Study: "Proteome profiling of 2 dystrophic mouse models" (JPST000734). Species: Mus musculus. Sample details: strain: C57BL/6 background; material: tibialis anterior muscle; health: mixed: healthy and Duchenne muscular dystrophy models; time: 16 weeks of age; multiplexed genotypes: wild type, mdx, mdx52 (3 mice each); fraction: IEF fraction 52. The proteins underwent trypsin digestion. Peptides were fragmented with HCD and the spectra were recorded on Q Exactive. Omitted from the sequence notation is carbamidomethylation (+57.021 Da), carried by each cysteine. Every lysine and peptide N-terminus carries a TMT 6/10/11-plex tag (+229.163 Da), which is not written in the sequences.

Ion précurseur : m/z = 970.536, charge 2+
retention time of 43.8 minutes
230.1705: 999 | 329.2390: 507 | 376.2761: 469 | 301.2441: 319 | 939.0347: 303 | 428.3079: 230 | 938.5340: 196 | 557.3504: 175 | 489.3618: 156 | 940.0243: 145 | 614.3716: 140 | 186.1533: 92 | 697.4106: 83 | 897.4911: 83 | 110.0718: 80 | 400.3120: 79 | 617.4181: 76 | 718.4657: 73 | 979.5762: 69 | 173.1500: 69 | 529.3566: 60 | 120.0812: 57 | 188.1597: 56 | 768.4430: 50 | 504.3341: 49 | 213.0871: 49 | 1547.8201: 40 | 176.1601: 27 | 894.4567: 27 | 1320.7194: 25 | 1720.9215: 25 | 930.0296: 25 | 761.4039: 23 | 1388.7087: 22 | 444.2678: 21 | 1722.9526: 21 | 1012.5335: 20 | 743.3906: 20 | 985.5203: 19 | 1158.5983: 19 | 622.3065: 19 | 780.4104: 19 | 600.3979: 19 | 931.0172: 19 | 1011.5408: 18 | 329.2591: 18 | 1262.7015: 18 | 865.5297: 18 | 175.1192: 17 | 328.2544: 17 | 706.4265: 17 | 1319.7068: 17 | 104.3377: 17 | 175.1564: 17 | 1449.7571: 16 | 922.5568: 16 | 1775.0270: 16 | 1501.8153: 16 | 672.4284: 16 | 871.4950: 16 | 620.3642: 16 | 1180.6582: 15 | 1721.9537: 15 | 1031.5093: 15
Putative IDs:
1) VVEGM(+15.99)AEGGFTQIK (99%)
Formula: C80[13C]8H144N18[15N]2O26S; Calculated monoisotopic mass: 1939.0490 Da; Matched intensity: 80%; Bonds covered: 12 of 13; From protein: Pikachurin (Egflam, Q4VBE4); Location: 716-729; Species: Mus musculus; Order not shown by the fragments: A6-E7
Ion assignments: 120.0812 (F immonium), 230.1705 (whole tag), 301.2441 (a1), 329.2390 (b1), 376.2761 (y1), 400.3120 (a2), 428.3079 (b2), 489.3618 (y2), 529.3566 (a3), 557.3504 (b3), 600.3979 (y3-NH3), 614.3716 (b4), 617.4181 (y3), 697.4106 (b5-CH4SO), 718.4657 (y4), 743.3906 (b5-H2O), 761.4039 (b5), 768.4430 (b6-CH4SO), 865.5297 (y5), 897.4911 (b7-CH4SO), 922.5568 (y6), 938.5340 (prec-CH4SO++), 939.0347 (prec-CH4SO++ isotope), 979.5762 (y7), 1158.5983 (b10-CH4SO), 1262.7015 (y10-CH4SO), 1547.8201 (y13-CH4SO)